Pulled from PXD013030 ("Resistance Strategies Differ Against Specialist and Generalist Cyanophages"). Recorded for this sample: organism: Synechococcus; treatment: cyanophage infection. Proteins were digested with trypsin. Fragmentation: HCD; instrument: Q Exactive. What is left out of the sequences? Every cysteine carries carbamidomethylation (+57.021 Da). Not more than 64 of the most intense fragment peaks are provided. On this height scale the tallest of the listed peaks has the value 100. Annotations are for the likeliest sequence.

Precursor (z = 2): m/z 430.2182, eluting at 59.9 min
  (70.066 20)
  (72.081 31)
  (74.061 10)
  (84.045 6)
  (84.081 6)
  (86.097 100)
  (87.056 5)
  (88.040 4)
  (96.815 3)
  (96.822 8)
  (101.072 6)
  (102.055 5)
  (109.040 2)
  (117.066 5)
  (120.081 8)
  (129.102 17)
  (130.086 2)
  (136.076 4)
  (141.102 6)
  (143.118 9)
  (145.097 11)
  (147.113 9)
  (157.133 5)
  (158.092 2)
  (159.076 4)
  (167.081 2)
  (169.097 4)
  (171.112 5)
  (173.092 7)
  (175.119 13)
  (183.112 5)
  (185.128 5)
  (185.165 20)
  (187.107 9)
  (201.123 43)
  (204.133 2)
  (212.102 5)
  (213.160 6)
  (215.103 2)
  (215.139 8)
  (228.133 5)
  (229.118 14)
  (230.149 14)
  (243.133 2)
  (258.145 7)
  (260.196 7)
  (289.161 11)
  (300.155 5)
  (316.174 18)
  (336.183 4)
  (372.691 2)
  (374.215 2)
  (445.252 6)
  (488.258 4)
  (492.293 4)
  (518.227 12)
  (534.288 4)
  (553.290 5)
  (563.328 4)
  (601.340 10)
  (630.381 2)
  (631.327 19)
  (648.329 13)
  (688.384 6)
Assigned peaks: y(1) = 175.12; y(2) = 289.16; y(4) = 518.23; b(2) = 229.12; y(1)-NH3 = 158.09; a(1) = 88.04; a(2) = 201.12; imm. L/I = 86.10; imm. N = 87.06
Rank 1: DLINDNR [good]
Elemental formula: C34H58N12O14
Theoretical neutral mass: 858.4195 Da
Mass error: +2.7 ppm
Intensity explained: 34%
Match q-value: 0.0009
Residues whose order the peaks leave open: D1-L2, N4-D5